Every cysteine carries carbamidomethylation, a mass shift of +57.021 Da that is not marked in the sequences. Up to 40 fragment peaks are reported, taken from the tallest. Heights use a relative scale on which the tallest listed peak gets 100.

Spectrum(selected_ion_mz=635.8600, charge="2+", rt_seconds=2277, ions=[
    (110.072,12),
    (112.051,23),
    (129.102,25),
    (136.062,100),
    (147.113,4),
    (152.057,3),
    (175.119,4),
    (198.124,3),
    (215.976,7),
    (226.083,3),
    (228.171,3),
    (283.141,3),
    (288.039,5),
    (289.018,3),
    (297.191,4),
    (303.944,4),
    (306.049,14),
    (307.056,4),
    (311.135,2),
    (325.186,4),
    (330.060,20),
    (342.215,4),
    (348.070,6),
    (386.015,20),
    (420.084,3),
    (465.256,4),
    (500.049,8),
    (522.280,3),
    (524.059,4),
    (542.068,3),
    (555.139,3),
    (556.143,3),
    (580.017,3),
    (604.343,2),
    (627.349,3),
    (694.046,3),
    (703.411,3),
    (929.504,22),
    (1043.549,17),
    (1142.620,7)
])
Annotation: y1 +R (175.119) | y5 (604.343) | y6 +V (703.411) | y8 +PE (929.504) | y8^2+ (465.256) | y9 +N (1043.549) | y9^2+ (522.280) | y10 +V (1142.620) | b2 +KV (228.171) | b3 +N (342.215) | b3-NH3 (325.186) | p-NH3^2+ (627.349)
Top candidate: KVNPEVQSTLR (confident, 99%)
Explained intensity: 21%
Backbone bonds with an ion: 6 of 10
Protein's organism: Mus musculus
Order taken from the database: P4-E5, Q7-L10

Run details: This one is from Mus musculus. MTBE/MeOH/NH4Cl extraction; protein pellet lysed in urea, reduced, alkylated, trypsin digested, C18 desalted; nanoLC Q Exactive HF-X, DDA, positive mode. Recorded for this sample: genotype: wild type; health: healthy. Peptides were generated by digestion with trypsin. Spectra were recorded on Q Exactive HF-X using HCD fragmentation.